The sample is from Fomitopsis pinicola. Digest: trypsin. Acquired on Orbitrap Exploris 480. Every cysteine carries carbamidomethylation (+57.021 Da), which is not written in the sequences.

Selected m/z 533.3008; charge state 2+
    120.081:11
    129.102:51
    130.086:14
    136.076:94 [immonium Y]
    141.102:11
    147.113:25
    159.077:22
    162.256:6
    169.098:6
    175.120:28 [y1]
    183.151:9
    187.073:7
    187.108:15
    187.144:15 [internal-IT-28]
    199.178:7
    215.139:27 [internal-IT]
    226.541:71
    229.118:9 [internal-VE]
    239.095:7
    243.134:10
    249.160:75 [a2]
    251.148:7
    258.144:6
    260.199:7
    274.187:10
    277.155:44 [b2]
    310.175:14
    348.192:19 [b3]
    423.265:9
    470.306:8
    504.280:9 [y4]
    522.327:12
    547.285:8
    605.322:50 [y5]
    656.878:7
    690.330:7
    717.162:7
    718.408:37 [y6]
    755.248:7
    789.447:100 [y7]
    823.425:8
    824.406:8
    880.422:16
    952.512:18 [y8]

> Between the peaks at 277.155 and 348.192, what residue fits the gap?
The gap comes to 71.037. The residue that fits is alanine (A), residue mass 71.037.

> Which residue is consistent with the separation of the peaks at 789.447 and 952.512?
Between the peaks lies a gap of 163.065, matching tyrosine (Y), for which the residue mass is 163.063.

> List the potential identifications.
LYAITTVER [confident]

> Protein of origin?
CRAL-TRIO domain-containing protein (FOMPIDRAFT_1062919, S8DQQ0, Fomitopsis schrenkii), residues 136 to 144.

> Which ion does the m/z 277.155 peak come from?
m/z 277.155 is assigned as b2, that is, the first 2 residues (LY), charge 1+.

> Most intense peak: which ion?
For m/z 789.447, the assignment is y7: the last 7 residues (AITTVER), charge 1+.